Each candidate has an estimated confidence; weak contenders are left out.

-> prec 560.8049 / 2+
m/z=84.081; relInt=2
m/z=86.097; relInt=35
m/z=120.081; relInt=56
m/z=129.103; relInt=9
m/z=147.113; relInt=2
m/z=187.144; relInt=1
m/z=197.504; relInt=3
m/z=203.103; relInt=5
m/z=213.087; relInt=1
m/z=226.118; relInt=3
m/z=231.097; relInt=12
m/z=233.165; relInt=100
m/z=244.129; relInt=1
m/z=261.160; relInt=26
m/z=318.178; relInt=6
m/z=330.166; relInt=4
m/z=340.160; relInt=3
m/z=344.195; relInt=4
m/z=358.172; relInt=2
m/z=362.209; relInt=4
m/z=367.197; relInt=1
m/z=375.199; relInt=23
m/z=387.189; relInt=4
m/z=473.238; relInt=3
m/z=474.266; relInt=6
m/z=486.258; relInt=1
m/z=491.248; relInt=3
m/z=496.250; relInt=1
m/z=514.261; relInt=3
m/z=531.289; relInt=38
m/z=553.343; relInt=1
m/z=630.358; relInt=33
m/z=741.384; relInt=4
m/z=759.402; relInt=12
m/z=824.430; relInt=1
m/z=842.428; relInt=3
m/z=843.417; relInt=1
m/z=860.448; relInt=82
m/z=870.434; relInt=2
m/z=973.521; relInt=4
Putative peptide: FITEVGVGGNK
Posterior probability: 0.99
Other candidates: none in contention
Modified residues: none | Molecular formula: C50H81N13O16 | Calculated monoisotopic mass: 1119.5924 Da | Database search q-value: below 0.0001 | Species: Sordaria macrospora | Measured neutral mass: 1119.595 Da | Residues the ladder does not order: none
What each peak is:
| m/z | ion |
|---|---|
| 84.081 | K-NH3 immonium |
| 86.097 | L/I immonium |
| 120.081 | F immonium |
| 129.103 | y1-H2O |
| 147.113 | y1 |
| 203.103 | TE-CO internal |
| 213.087 | TE-H2O internal |
| 231.097 | TE internal |
| 233.165 | a2 |
| 244.129 | y2-NH3 |
| 261.160 | b2 |
| 318.178 | y3 |
| 330.166 | TEV internal |
| 344.195 | b3-H2O |
| 358.172 | y4-NH3 |
| 362.209 | b3 |
| 375.199 | y4 |
| 387.189 | TEVG internal |
| 473.238 | b4-H2O |
| 474.266 | y5 |
| 491.248 | b4 |
| 514.261 | y6-NH3 |
| 531.289 | y6 |
| 630.358 | y7 |
| 741.384 | y8-H2O |
| 759.402 | y8 |
| 842.428 | b9-H2O |
| 843.417 | y9-NH3 |
| 860.448 | b9 |
| 973.521 | y10 |

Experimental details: This sample is of Sordaria macrospora origin. Recorded for this sample: strain: R19027 (wild type); genotype: wild type; genome: PRJNA391581; material: mycelium; time: 7 days; medium: BMM liquid medium; method: trypsin digestion, pH 8. For digestion, trypsin was used.